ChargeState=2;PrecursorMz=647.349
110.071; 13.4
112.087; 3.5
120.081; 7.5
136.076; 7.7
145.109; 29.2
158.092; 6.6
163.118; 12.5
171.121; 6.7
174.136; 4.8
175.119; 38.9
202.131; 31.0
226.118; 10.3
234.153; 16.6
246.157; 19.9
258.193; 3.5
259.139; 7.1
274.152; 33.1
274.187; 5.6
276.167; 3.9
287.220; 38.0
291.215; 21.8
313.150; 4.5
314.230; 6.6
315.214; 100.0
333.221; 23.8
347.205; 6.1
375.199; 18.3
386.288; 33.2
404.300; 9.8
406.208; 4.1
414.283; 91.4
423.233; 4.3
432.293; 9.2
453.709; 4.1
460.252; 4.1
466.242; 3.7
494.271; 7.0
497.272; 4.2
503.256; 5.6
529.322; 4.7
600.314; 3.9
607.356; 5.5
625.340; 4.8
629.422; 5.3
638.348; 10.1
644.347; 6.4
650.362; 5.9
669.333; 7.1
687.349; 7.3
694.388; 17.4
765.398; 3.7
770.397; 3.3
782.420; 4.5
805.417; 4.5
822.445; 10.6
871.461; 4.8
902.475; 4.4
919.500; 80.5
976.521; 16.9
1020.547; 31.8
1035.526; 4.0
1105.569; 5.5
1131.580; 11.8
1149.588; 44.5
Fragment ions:
mz,ion
175.119,y1
276.167,y2
423.233,y3
494.271,y4
607.356,y5
694.388,y6
822.445,y7
919.500,y8
460.252,y8 2+
1020.547,y9
274.152,b1
375.199,b2
600.314,b4
687.349,b5
871.461,b7
158.092,y1-NH3
259.139,y2-NH3
406.208,y3-NH3
805.417,y7-NH3
902.475,y8-NH3
669.333,b5-H2O
782.420,b6-H2O
246.157,a1
347.205,a2
638.348,precursor-H2O 2+
313.150,internal PQS
497.272,internal PQSLA
112.087,immonium R-NH3
120.081,immonium F
145.109,intact tag
Sequences that fit: {"(itraq4)-ETPQSLAFTR": "99%"}
Mods: an iTRAQ 4-plex tag on the N-terminus | Calculated monoisotopic mass: 1292.6847 Da | Share of listed intensity explained: 41% | Bonds covered: 9 of 9 | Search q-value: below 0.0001 | Taxon: Mus musculus | Observed mass: 1292.683 Da | Stretches of unproven order: none

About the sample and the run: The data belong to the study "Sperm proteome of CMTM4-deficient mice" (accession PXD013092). The biological material was derived from Mus musculus. Sample conditions: material: sperm; itraq mix: Cmtm4 knockout and wild type. The proteins underwent trypsin digestion. These spectra were measured on Q Exactive.